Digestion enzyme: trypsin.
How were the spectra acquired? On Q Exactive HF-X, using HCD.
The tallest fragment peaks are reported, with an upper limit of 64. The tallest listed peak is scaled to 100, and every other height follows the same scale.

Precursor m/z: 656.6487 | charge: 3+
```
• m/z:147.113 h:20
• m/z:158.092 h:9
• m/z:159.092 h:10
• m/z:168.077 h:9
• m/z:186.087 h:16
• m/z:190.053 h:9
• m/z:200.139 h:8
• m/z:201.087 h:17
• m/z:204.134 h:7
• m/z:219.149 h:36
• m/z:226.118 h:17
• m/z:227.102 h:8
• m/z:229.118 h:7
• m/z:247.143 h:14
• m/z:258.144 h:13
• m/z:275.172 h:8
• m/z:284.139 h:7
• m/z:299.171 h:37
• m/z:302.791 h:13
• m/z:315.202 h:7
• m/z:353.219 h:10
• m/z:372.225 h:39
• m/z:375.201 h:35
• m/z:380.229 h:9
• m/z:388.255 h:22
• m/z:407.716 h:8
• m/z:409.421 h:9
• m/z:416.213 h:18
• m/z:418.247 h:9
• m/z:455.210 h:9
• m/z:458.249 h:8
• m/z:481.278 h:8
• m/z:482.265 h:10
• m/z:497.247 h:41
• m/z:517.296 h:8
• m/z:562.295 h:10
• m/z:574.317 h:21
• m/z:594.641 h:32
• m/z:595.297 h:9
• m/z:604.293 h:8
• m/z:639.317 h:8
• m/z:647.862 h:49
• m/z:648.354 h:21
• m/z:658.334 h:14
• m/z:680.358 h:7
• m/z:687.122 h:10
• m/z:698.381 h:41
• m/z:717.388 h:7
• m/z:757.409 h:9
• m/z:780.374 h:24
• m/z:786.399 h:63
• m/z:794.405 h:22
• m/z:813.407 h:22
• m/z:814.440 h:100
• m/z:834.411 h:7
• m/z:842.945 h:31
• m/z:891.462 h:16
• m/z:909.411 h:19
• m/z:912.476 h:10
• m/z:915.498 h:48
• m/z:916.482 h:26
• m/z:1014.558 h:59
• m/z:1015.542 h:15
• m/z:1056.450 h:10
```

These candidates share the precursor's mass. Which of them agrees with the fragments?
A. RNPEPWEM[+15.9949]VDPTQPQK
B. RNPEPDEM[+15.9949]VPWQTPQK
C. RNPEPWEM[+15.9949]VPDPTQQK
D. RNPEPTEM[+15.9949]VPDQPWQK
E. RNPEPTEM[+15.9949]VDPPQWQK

A, RNPEPWEM[+15.9949]VDPTQPQK.

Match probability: 99%
Fragment ions: y1 +K = 147.11; y2 +Q = 275.17; y3 +P = 372.23; y6 +PTQ = 698.38; y7 +D = 813.41; y8 +V = 912.48; b4 = 497.25; b6 +PW = 780.37; b7 +E = 909.41; b7(2+) = 455.21; b8 +M[+15.9949] = 1056.45; y2-17 = 258.14; immonium W = 159.09